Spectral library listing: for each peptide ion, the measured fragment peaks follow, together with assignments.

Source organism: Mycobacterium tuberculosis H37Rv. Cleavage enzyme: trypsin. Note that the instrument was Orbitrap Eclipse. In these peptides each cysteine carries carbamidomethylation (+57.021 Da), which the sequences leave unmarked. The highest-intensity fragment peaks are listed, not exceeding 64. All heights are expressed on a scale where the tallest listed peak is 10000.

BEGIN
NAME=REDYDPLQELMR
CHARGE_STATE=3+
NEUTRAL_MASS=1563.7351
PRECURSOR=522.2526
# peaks
120.080   3462
129.102   1697
130.086   1501
136.075   1368 imm Y
147.112   1686
159.091   703
159.113   591
169.133   588
172.115   894
175.118   2864 y1
181.667   967
183.149   752
191.117   2549
217.136   3157
219.133   1796
245.131   682
246.182   648
258.108   979
261.123   607
282.051   956
283.049   757
294.181   1035
300.062   586
301.058   674
306.159   747 y2
329.671   723 y5-H2O++
381.669   707
387.159   1016
387.200   1321
388.666   754 b6++
401.178   1030 b3
417.186   634
418.034   754
419.242   1426 y3
453.178   643
458.274   586
468.294   1923
532.287   1633
548.287   2708 y4
564.241   1190 b4
588.860   1038
589.365   1223
602.312   857
602.812   3677
645.357   2096
658.344   814
659.344   4216
659.855   2607
665.369   920
676.345   7295 y5
679.268   10000 b5
708.891   779
709.393   1288
776.320   2639 b6
789.425   704 y6
795.406   779
796.413   1315
797.409   1776
798.411   3145
858.462   623
889.403   1525 b7
890.438   913
911.495   1163
947.477   2349
END
Match confidence: 99%

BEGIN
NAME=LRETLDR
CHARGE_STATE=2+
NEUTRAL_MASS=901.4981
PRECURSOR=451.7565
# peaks
110.071   1452
112.087   573 imm R-NH3
115.086   1178
116.070   579
120.081   834
129.102   1406
136.075   1016
145.097   1695
157.109   835 y1-H2O
157.133   2172
158.092   1504 y1-NH3
173.092   938
175.119   10000 y1
181.664   865
185.128   1878
187.144   1431 internal-TL-CO
197.129   830 internal-TL-H2O
210.025   689
215.138   663 internal-TL
253.166   3321 b2-NH3
255.143   915
256.129   797
256.165   1232
270.192   737 b2
273.120   1103 y2-NH3
281.067   571
290.149   751 y2
294.168   563
296.183   1002
312.176   817
370.220   740
374.212   681
375.219   756
386.702   1263 y6-NH3++
395.213   809 y6++
403.231   577 y3
416.226   1385
423.243   724
429.743   768
442.742   780
443.242   1459 parent-NH3++
500.283   1372 b4
503.259   766
504.274   2701 y4
517.274   4766
530.339   660
569.341   576
574.295   1006
575.298   1775
585.368   1346 a5
613.366   1089 b5
615.310   1364 y5-H2O
630.363   1683
633.321   3734 y5
646.336   1437
647.329   717
656.412   1009
716.364   710
717.374   3557
728.395   5938 b6
731.405   2486
746.407   1304
772.396   2248 y6-NH3
788.407   1593
END
Match confidence: 99%

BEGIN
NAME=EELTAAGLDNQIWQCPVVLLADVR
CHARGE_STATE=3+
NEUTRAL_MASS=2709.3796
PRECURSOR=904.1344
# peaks
117.472   396
130.065   688
133.065   490
137.695   490
141.016   443
159.091   3303 imm W
169.134   1086 internal-PV-CO
175.120   649 y1
181.664   1956
197.129   1288 internal-PV
197.642   565
213.088   777
215.140   673 internal-LT
231.098   1007 a2
259.093   2043 b2
274.188   8540 y2
296.197   1095 internal-PVV
298.119   1301
315.146   934 internal-WQ
341.112   593
354.169   682 b3-H2O
357.161   816 internal-CPV
413.169   712
437.205   1335
455.211   1494 b4-H2O
460.255   717 y4
471.217   940
508.242   1256
516.266   721 a5
526.252   1025 b5-H2O
544.265   891 b5
561.685   757
573.339   1375 y5
597.291   812 b6-H2O
599.280   737
612.327   690
654.309   1306 b7-H2O
661.692   785
686.420   2676 y6
771.367   934
785.490   2612 y7
981.611   10000 y9
1141.642   4951 y10
1252.673   1124 y11-NH3
1269.711   2181 y11
1346.829   785
1455.775   1879 y12
1813.974   692
END
Match confidence: 99%